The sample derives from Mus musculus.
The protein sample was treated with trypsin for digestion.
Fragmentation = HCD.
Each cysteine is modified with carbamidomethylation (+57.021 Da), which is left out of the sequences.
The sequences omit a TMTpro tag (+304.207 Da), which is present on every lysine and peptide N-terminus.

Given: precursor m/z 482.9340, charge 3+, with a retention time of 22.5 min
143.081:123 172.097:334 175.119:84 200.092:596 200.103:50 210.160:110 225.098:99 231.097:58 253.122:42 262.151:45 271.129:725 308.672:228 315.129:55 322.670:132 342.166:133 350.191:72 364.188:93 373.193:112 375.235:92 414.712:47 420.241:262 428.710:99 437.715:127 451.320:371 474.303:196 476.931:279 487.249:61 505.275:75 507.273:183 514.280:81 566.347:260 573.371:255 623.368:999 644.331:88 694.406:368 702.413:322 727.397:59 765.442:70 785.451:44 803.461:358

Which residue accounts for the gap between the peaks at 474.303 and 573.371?
Subtraction gives 99.068, which matches the residue mass of valine (V) (99.068).

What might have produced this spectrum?
DSHTEVVISR, 99%

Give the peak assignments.
175.119  y1
262.151  y2
375.235  y3
474.303  y4
573.371  y5
702.413  y6
803.461  y7
514.280  y9++
420.241  b1
507.273  b2
644.331  b3
322.670  b3++
373.193  b4++
437.715  b5++
487.249  b6++
785.451  y7-H2O
505.275  y9-H2O++
364.188  b4-H2O++
428.710  b5-H2O++
476.931  precursor-H2O+++

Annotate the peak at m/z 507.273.
mz=507.273; ion=b2; description=the first 2 residues (DS), charge 1+

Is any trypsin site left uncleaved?
Zero.

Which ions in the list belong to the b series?
b1, b2, b3, b4, b5 and b6.

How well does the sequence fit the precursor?
Theoretical m/z 482.9339; mass error +0.2 ppm.